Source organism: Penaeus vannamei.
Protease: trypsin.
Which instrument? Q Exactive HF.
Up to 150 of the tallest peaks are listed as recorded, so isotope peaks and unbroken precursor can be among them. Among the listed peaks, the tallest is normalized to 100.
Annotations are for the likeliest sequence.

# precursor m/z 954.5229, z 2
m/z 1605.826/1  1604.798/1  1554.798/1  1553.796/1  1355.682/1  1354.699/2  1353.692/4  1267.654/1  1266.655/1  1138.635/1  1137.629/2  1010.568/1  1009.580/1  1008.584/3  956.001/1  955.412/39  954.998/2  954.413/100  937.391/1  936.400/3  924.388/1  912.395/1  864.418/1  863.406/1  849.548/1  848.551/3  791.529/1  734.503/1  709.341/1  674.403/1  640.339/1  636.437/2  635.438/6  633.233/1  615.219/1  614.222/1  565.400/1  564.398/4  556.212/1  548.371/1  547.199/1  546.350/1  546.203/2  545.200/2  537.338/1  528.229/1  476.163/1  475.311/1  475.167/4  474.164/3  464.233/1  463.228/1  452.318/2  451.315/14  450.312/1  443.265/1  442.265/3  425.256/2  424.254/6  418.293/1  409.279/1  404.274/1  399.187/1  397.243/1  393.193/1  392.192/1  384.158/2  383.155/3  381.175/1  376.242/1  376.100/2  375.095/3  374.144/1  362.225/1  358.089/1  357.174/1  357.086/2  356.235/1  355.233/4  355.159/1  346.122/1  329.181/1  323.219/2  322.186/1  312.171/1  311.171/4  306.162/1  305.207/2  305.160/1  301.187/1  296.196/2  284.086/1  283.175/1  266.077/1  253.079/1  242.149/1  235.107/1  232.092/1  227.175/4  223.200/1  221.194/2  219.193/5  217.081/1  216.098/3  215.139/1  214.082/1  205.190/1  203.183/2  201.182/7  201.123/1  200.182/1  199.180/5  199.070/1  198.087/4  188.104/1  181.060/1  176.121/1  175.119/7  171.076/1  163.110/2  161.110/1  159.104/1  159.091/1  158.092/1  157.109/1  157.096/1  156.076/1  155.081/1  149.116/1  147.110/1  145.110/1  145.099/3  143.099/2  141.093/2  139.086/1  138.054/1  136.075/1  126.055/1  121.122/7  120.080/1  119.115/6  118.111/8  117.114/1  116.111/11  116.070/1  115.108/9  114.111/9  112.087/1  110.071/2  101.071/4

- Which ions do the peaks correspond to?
  y1 = 451.315, y2 = 564.398, y3 = 635.438, y4 = 734.503, y5 = 791.529, y6 = 848.551, y7 = 1008.584, y8 = 1137.629, y9 = 1266.655, y10 = 1353.692, y12 = 1553.796, b2 = 227.175, b3 = 355.233, b4 = 442.265, b4-H2O = 424.254, b5-H2O = 537.338, a2 = 199.180, int. IQS-H2O = 311.171, int. IQS = 329.181, int. SEE = 346.122, immonium Q = 101.071, tag reporter = 114.111, tag reporter = 115.108, tag reporter = 116.111, tag reporter = 117.114, tag reporter = 118.111, tag reporter = 119.115, tag reporter = 121.122, a2 isotope = 200.182, int. IQS-H2O isotope = 312.171, b3 isotope = 356.235, b4-H2O isotope = 425.256, b4 isotope = 443.265, y1 isotope = 452.318, y2 isotope = 565.400, y3 isotope = 636.437, y6 isotope = 849.548, y7 isotope = 1009.580, y8 isotope = 1138.635, y9 isotope = 1267.654, y10 isotope = 1354.699, y12 isotope = 1554.798

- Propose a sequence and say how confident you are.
  LIQSISEEC[+57.0215]GGVAIK[+304.2054]
Certainty: 99%
Next best: none close

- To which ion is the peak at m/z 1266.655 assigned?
  At m/z 1266.655 the ion is y9, which denotes the last 9 residues (EECGGVAIK), charge 1+.

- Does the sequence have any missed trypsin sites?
  The peptide contains none.